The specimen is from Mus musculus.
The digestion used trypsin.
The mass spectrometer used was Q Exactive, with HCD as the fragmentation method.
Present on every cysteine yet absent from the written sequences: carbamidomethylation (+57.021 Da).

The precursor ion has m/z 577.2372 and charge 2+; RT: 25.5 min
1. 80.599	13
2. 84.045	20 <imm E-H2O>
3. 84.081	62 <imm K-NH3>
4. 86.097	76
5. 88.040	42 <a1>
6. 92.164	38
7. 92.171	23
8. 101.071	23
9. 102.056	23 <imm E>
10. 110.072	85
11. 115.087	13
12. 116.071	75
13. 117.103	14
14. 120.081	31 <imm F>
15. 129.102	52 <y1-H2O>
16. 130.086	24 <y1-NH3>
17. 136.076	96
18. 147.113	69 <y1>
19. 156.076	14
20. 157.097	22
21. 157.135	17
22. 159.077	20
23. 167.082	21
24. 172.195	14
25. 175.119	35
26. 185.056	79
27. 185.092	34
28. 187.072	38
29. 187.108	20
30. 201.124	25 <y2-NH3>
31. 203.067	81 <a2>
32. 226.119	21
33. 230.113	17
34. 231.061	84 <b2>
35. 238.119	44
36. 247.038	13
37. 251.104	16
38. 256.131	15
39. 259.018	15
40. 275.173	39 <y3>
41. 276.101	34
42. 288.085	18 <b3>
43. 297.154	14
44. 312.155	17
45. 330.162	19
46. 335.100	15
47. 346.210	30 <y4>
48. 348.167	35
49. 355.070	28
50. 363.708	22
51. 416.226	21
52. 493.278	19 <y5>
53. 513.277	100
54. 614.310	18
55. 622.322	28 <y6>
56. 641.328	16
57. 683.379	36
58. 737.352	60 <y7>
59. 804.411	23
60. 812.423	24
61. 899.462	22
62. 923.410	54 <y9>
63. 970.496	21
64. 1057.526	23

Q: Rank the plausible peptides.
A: DDGEDEFAGAK
Probability correct: 0.99

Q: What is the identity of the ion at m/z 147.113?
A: mz=147.113; ion=y1; description=the last residue (K), charge 1+

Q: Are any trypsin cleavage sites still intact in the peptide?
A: No site was missed.

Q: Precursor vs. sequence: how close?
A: With a calculated m/z of 577.2358, the error comes to +2.4 ppm.